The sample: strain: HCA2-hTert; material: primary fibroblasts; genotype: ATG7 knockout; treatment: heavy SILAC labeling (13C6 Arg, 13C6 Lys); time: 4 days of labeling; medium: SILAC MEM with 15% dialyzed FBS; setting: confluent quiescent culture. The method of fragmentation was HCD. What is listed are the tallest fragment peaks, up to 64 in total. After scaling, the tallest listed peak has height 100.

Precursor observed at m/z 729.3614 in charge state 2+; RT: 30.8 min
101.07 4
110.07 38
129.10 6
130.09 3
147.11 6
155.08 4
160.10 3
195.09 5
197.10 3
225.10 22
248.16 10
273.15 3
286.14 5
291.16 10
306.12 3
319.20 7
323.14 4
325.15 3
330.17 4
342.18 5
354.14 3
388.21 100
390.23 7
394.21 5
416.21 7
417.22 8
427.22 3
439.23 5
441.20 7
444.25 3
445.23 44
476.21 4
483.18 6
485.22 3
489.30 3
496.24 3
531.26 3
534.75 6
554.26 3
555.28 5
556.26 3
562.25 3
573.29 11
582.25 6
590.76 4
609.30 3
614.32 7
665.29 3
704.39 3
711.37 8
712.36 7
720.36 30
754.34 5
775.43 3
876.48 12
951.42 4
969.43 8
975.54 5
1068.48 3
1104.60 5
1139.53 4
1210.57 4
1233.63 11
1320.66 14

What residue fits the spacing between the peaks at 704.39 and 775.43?
Gap of 71.04 observed, consistent with residue mass 71.04 for alanine (A).

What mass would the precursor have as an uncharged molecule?
1456.708 Da; that is (m/z − 1.00728) times 2.

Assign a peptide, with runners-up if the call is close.
HSEEVTASQVAATK
Confidence in the match: strong, 90%

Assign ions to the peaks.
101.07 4 immonium Q
110.07 38 immonium H
129.10 6 y1-H2O
130.09 3 y1-NH3
147.11 6 y1
155.08 4 unassigned
160.10 3 unassigned
195.09 5 unassigned
197.10 3 a2
225.10 22 b2
248.16 10 y2
273.15 3 unassigned
286.14 5 unassigned
291.16 10 unassigned
306.12 3 unassigned
319.20 7 y3
323.14 4 unassigned
325.15 3 unassigned
330.17 4 EVT internal
342.18 5 unassigned
354.14 3 b3
388.21 100 unassigned
390.23 7 y4
394.21 5 unassigned
416.21 7 unassigned
417.22 8 unassigned
427.22 3 unassigned
439.23 5 unassigned
441.20 7 unassigned
444.25 3 unassigned
445.23 44 unassigned
476.21 4 b9-H2O^2
483.18 6 b4
485.22 3 b9^2
489.30 3 y5
496.24 3 unassigned
531.26 3 unassigned
534.75 6 b10^2
554.26 3 a5
555.28 5 unassigned
556.26 3 unassigned
562.25 3 unassigned
573.29 11 unassigned
582.25 6 b5
590.76 4 unassigned
609.30 3 unassigned
614.32 7 unassigned
665.29 3 b6-H2O
704.39 3 y7
711.37 8 unassigned
712.36 7 unassigned
720.36 30 p-H2O^2
754.34 5 b7
775.43 3 y8
876.48 12 y9
951.42 4 b9-H2O
969.43 8 b9
975.54 5 y10
1068.48 3 unassigned
1104.60 5 y11
1139.53 4 b11
1210.57 4 b12
1233.63 11 y12
1320.66 14 y13

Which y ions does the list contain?
y1, y2, y3, y4, y5, y7, y8, y9, y10, y11, y12 and y13.

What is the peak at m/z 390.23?
mz=390.23; ion=y4; description=the last 4 residues (AATK), charge 1+